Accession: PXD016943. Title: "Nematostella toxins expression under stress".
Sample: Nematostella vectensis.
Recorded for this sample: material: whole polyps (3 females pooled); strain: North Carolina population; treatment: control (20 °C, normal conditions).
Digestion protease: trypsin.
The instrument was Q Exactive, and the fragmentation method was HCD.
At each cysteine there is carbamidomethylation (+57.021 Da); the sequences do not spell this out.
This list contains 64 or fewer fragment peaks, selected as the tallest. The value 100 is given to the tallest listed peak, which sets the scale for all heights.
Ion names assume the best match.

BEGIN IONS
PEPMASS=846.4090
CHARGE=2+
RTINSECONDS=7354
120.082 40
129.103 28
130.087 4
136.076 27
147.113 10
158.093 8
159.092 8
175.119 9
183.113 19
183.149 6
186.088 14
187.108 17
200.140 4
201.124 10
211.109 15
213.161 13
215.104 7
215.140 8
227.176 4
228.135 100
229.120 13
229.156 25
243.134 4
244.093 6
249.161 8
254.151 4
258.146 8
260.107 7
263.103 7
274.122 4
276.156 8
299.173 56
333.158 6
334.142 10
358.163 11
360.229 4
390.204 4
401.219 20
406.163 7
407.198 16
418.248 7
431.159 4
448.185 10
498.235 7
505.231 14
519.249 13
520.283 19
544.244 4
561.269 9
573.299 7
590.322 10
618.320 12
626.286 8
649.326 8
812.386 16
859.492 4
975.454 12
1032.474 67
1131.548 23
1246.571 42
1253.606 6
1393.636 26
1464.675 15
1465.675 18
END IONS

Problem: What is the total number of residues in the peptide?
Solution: 14 residues long.

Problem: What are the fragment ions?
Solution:
* 120.082 = imm(F)
* 129.103 = y1-H2O
* 130.087 = y1-NH3
* 136.076 = imm(Y)
* 147.113 = y1
* 158.093 = NA-CO internal
* 186.088 = NA internal
* 187.108 = DV-CO internal
* 200.140 = a2
* 211.109 = b2-NH3
* 215.104 = DV internal
* 215.140 = EL-CO internal
* 228.135 = b2
* 243.134 = EL internal
* 258.146 = y2-H2O
* 263.103 = FD internal
* 276.156 = y2
* 299.173 = b3
* 333.158 = NAF internal
* 334.142 = AFD internal
* 407.198 = y3
* 448.185 = NAFD internal
* 520.283 = y4
* 544.244 = b5-NH3
* 561.269 = b5
* 649.326 = y5
* 812.386 = y6
* 975.454 = y7
* 1032.474 = y8
* 1131.548 = y9
* 1246.571 = y10
* 1393.636 = y11
* 1464.675 = y12
* 1465.675 = y12 isotope

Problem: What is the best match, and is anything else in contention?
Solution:
  LNAFDVGYYELMEK, very strong

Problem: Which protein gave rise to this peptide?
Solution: glutamyl aminopeptidase (NEMVEDRAFT_v1g207110, A7S5H5), residues 33 to 46.

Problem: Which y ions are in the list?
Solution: y1, y2, y3, y4, y5, y6, y7, y8, y9, y10, y11 and y12.

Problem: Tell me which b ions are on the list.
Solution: b2, b3 and b5.

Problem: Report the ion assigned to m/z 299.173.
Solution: The annotation at m/z 299.173 is b3, which stands for the first 3 residues (LNA), charge 1+.